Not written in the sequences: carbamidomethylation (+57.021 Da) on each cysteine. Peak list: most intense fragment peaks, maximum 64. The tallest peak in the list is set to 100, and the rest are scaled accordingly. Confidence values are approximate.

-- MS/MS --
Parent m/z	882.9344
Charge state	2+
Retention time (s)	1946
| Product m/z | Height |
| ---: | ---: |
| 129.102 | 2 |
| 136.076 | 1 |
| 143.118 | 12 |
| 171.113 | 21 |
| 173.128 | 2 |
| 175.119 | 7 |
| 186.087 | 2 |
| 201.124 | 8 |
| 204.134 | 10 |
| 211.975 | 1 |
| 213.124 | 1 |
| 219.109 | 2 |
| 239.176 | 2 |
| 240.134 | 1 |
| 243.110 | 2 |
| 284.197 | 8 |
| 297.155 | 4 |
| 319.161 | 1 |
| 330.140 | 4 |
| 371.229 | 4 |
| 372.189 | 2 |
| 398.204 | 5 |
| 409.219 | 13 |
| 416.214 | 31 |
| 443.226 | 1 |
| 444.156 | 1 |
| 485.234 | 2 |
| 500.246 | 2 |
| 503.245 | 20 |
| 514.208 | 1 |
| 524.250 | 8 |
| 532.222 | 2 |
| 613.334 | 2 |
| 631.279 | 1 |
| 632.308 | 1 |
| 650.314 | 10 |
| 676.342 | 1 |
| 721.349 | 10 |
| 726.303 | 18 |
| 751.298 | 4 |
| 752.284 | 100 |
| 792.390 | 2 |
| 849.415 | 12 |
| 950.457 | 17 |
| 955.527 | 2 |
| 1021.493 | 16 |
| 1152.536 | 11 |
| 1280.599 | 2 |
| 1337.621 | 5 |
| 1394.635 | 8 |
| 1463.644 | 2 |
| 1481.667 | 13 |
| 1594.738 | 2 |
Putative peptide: AVISGGQMATGAAFSPDGK
Match probability: 0.99
Other possibilities: none found
Modified residues: none
Elemental formula: C75H121N21O26S
Bonds covered: 16 of 18
Source protein: Tol-Pal system protein TolB (tolB, Q1D0D0)
Position in protein: 233-251
Taxon: Myxococcus xanthus
Precursor neutral mass: 1763.854 Da
Order not shown by the fragments: A1-V2, G18-K19
Marked peaks:
- y1-H2O, 129.102
- a2, 143.118
- b2, 171.113
- int(IS-CO), 173.128
- int(GQ), 186.087
- int(IS), 201.124
- y2, 204.134
- int(GGQ), 243.110
- b3, 284.197
- y3, 319.161
- int(SGGQ), 330.140
- b4, 371.229
- y4-H2O, 398.204
- y4, 416.214
- y5-H2O, 485.234
- y5, 503.245
- b7, 613.334
- y6-H2O, 632.308
- y6, 650.314
- y7, 721.349
- y8, 792.390
- y9, 849.415
- y10, 950.457
- y11, 1021.493
- y12, 1152.536
- y13, 1280.599
- y14, 1337.621
- y15, 1394.635
- y16, 1481.667

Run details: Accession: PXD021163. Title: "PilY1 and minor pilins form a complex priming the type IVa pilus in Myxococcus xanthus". Sample source (organism): Myxococcus xanthus DK 1622. The sample: strain: DK1622 derivative. The digestion used trypsin. Measurements were performed with Q Exactive as the instrument.